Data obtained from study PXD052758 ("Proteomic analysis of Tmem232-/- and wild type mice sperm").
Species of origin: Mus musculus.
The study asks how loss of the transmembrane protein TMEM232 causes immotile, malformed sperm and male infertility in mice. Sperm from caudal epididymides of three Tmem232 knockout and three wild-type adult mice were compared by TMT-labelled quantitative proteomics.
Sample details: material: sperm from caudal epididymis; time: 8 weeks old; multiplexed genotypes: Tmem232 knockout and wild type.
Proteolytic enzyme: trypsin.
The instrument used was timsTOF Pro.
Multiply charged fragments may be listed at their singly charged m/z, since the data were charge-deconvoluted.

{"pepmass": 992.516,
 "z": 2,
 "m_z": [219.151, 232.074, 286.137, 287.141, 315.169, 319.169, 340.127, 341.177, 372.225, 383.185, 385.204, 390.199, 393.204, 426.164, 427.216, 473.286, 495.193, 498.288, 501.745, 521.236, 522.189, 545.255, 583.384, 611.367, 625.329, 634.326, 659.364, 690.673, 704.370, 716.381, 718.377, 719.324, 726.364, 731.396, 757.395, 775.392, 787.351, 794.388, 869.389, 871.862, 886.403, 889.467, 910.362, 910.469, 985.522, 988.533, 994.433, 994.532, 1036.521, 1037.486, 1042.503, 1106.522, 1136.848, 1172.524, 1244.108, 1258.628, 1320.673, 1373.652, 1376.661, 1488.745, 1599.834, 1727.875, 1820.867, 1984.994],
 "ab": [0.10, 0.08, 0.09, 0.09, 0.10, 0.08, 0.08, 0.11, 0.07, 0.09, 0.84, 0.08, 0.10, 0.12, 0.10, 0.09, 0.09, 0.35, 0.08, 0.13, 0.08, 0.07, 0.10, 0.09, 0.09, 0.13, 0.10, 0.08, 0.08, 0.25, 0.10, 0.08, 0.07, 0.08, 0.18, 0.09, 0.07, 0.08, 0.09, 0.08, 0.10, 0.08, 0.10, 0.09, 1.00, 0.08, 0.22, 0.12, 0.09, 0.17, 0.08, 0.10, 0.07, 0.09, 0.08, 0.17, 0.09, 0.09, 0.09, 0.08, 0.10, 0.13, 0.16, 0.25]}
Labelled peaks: y4 473.286, y5 659.364, y6 716.381, y9 985.522, y12 1258.628, y13 1373.652, y15 1599.834, b3 286.137, b4 385.204, b5 498.288, b6 611.367, b9-H2O 910.469, a6 583.384
Match: GDLVILDDSAPTAGWLQGR
Posterior probability: 99%
PTMs: none
Share of listed intensity explained: 40%
Cleavages seen: 9 of 18
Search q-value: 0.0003
Source protein: Dynamin-binding protein (Dnmbp, Q6TXD4)
Residues: 90-108
Species: Mus musculus